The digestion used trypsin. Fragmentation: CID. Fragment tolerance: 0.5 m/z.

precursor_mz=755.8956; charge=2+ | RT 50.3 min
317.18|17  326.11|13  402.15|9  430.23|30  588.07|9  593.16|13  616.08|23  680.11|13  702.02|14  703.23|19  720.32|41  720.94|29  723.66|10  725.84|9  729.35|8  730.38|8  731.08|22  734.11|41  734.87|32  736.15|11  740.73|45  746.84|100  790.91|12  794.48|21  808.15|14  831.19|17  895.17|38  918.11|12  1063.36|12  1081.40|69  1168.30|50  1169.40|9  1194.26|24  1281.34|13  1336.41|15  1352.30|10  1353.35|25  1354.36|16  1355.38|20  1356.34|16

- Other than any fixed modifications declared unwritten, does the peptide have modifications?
  Yes. To report: a TMT 6/10/11-plex tag on the N-terminus.

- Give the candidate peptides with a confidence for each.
    [TMT6plex]-SLWSQSYSPAR (0.99)

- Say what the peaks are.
  b1 317.18, y3-NH3 326.11, a2 402.15, b2 or y4 430.23, a3 588.07, y5 593.16, b3 616.08, y6 680.11, b4 703.23, precursor-H2O++ 746.84, y7 808.15, b5 831.19, y8 895.17, b6 918.11, b7-H2O or y9-H2O 1063.36, y9 or b7 1081.40, b8 1168.30, b8 isotope 1169.40, y10 1194.26, b10 1336.41